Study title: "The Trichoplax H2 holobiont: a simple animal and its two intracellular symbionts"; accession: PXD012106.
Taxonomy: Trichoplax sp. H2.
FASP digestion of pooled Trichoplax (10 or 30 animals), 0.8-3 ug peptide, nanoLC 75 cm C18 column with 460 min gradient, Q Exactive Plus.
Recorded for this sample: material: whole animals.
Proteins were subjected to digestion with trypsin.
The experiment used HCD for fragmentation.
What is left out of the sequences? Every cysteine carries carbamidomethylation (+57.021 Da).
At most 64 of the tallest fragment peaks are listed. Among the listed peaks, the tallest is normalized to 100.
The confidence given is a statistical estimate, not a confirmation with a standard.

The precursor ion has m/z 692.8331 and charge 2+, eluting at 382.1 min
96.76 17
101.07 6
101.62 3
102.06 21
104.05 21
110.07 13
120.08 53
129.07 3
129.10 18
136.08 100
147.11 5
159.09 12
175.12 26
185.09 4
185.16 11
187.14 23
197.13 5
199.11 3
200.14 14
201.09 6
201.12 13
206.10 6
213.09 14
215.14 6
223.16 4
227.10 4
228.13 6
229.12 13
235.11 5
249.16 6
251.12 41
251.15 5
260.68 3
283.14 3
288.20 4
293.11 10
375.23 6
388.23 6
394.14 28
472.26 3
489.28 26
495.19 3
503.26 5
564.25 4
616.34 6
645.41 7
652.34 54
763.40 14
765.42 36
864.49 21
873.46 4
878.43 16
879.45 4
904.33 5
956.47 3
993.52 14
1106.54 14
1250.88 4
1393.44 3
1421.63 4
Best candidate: MFDLDFLDNVR (prob. 99%)
Modifications: none
Mass error: +1.7 ppm
Precursor neutral mass: 1383.652 Da
Ion assignments:
96.76 17 n/a
101.07 6 n/a
101.62 3 n/a
102.06 21 n/a
104.05 21 imm(M)
110.07 13 n/a
120.08 53 imm(F)
129.07 3 n/a
129.10 18 n/a
136.08 100 n/a
147.11 5 n/a
159.09 12 n/a
175.12 26 y1
185.09 4 n/a
185.16 11 n/a
187.14 23 n/a
197.13 5 n/a
199.11 3 n/a
200.14 14 n/a
201.09 6 n/a
201.12 13 n/a
206.10 6 n/a
213.09 14 n/a
215.14 6 n/a
223.16 4 n/a
227.10 4 n/a
228.13 6 n/a
229.12 13 n/a
235.11 5 n/a
249.16 6 n/a
251.12 41 a2
251.15 5 n/a
260.68 3 n/a
283.14 3 n/a
288.20 4 n/a
293.11 10 n/a
375.23 6 n/a
388.23 6 y3
394.14 28 b3
472.26 3 n/a
489.28 26 n/a
495.19 3 n/a
503.26 5 y4
564.25 4 n/a
616.34 6 y5
645.41 7 n/a
652.34 54 n/a
763.40 14 y6
765.42 36 n/a
864.49 21 n/a
873.46 4 n/a
878.43 16 y7
879.45 4 n/a
904.33 5 n/a
956.47 3 n/a
993.52 14 n/a
1106.54 14 y9
1250.88 4 n/a
1393.44 3 n/a
1421.63 4 n/a
Probable second peptide in the scan: AENQDSEFYEVIYNSLR (3+), giving 201.09 b2 | 288.20 y2 | 375.23 y3 | 489.28 y4 | 652.34 y5 | 765.42 y6 | 864.49 y7